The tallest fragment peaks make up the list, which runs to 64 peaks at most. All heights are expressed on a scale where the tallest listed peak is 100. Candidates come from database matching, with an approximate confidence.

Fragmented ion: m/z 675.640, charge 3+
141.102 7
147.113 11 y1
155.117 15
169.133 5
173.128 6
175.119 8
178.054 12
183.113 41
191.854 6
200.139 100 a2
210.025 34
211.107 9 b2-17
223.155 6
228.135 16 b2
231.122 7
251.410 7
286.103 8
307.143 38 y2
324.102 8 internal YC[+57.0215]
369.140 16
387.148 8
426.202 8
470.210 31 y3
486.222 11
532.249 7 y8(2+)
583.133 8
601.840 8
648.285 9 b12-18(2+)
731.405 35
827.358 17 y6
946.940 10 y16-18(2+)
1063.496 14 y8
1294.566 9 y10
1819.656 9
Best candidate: NLDSTTVAC[+57.0215]HVDEIYC[+57.0215]K
Confidence in the match: 90%
Alternatives: nothing close
PTMs: carbamidomethylation on C9 and carbamidomethylation on C16; Formula: C84H133N23O31S2; Calculated mass: 2023.8979 Da; Backbone bonds with an ion: 7 of 16; Precursor neutral mass: 2023.898 Da

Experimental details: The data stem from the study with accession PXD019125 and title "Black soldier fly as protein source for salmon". Source organism: Salmo salar. Recorded for this sample: material: skin mucus; time: 7 weeks of feeding. Enzyme: trypsin. Instrument = Q Exactive; fragmentation = HCD.